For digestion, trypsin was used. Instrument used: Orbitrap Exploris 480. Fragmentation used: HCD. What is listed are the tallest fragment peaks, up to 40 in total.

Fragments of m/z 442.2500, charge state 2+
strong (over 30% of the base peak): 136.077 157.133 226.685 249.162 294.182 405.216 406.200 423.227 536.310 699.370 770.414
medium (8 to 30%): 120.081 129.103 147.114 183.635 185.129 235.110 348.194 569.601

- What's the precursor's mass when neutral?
  882.485 Da; that is (m/z − 1.00728) times 2.

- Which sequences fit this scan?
  IAYIEFK (prob. 99%)

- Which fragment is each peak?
  y2 = 294.182 | a2 = 157.133 | y5 = 699.370 | y6 = 770.414 | y3-H2O = 405.216 | immonium Y = 136.077 | y4 = 536.310 | y3 = 423.227 | y3-NH3 = 406.200 | b2 = 185.129 | y1 = 147.114 | immonium F = 120.081 | y1-H2O = 129.103 | internal-AY = 235.110 | b3 = 348.194

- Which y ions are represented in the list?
  y1, y2, y3, y4, y5 and y6.

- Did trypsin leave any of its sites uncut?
  No missed sites.

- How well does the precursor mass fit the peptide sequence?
  Against the calculated m/z of 442.2498, the error is +0.4 ppm.

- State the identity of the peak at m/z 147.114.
  At m/z 147.114: y1, corresponding to the last residue (K), charge 1+.